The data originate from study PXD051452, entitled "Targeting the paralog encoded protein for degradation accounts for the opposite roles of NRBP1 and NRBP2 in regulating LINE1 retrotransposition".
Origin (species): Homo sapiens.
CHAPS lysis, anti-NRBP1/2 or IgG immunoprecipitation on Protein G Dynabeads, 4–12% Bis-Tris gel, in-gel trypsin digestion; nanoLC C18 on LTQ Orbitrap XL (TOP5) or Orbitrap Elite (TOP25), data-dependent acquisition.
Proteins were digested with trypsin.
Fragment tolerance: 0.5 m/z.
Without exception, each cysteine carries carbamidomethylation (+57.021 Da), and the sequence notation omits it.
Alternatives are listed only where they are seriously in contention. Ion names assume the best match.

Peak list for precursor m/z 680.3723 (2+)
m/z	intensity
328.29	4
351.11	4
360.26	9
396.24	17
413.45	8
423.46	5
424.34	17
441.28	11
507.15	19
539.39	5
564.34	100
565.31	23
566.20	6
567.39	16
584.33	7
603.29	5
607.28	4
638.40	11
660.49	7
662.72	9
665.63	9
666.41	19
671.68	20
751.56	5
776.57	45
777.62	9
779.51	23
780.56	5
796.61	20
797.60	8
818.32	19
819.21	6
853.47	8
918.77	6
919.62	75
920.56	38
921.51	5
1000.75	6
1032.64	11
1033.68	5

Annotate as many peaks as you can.
| m/z | ion |
|---|---|
| 328.29 | b4 |
| 360.26 | y3 |
| 413.45 | a5 |
| 423.46 | b5-H2O |
| 424.34 | b5-NH3 |
| 441.28 | b5 |
| 507.15 | y4 |
| 564.34 | y5 |
| 565.31 | y5 iso1 |
| 567.39 | b6-NH3 |
| 584.33 | b6 |
| 660.49 | y6-NH3 |
| 666.41 | b7-NH3 |
| 671.68 | precursor-H2O²⁺ |
| 776.57 | y7 |
| 777.62 | y7 iso1 |
| 779.51 | b8-NH3 |
| 780.56 | b8-NH3 iso1 |
| 796.61 | b8 |
| 797.60 | b8 iso1 |
| 853.47 | b9 |
| 919.62 | y8 |
| 920.56 | y8 iso1 |
| 1000.75 | b10 |
| 1032.64 | y9 |
| 1033.68 | y9 iso1 |

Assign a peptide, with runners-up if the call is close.
- VGGNIE[Methyl]VLGFNAR (highly likely, 90%)

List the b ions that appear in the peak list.
b4, b5, b6, b8, b9 and b10.

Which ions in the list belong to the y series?
y3, y4, y5, y7, y8 and y9.

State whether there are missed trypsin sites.
Missed cleavages: none.